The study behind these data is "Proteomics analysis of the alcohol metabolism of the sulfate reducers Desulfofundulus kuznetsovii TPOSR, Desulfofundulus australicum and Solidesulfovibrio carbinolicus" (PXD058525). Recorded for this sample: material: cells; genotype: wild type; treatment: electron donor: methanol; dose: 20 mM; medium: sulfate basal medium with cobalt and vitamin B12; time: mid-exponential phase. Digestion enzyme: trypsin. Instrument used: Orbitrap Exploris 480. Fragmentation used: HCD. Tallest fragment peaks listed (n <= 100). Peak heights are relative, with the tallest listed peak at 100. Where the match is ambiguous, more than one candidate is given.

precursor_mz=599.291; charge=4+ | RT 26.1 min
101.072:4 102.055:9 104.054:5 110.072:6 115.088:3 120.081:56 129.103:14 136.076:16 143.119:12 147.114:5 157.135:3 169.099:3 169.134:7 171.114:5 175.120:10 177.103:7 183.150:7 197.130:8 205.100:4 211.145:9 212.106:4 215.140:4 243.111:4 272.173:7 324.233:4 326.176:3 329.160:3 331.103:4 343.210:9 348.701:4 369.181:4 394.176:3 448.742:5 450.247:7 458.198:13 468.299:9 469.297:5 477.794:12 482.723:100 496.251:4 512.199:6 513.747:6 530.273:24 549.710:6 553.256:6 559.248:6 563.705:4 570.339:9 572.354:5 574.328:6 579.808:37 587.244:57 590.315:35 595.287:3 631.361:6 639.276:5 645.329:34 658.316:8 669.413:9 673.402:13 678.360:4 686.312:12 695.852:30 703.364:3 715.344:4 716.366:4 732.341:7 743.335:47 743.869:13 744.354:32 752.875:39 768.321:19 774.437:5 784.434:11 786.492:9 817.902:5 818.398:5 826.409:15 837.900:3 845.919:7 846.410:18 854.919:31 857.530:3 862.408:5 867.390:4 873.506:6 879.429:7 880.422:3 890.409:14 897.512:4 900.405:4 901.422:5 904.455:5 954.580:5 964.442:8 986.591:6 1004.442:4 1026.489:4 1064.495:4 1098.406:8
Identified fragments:
175.120 y(1)
348.701 y(5)++
448.742 y(7)++
530.273 y(8)++
579.808 y(9)++
645.329 y(10)++
695.852 y(11)++
752.875 y(12)++
826.409 y(13)++
854.919 y(14)++
904.455 y(15)++
329.160 b(3)
458.198 b(4)
587.244 b(5)
686.312 b(6)
743.335 b(7)
890.409 b(8)
1004.442 b(9)
553.256 b(10)++
743.869 y(12)-H2O++
744.354 y(12)-NH3++
817.902 y(13)-NH3++
845.919 y(14)-H2O++
846.410 y(14)-NH3++
559.248 a(5)
658.316 a(6)
715.344 a(7)
862.408 a(8)
177.103 internal GF-CO
205.100 internal GF
102.055 Imm-E
104.054 Imm-M
110.072 Imm-H
120.081 Imm-F
136.076 Imm-Y
818.398 y(13)-NH3++ iso1
Best hit: RGDEEVGFNTMVYAEHEVRR (confidence 99%)
Molecular formula: C101H156N32O34S
Monoisotopic mass: 2393.1182 Da
Explained intensity: 54%
Backbone bonds with an ion: 13 of 19
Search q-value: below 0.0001
Measured neutral mass: 2393.135 Da
Order not fixed by the main ion series: R1-D3, A14-E15, H16-R19
Probable co-eluting peptide: AGNPALTAALAAR (2+), giving b(3) 243.111, y(6) 572.354, y(7) 673.402, y(8) 786.492, y(9) 857.530, y(10) 954.580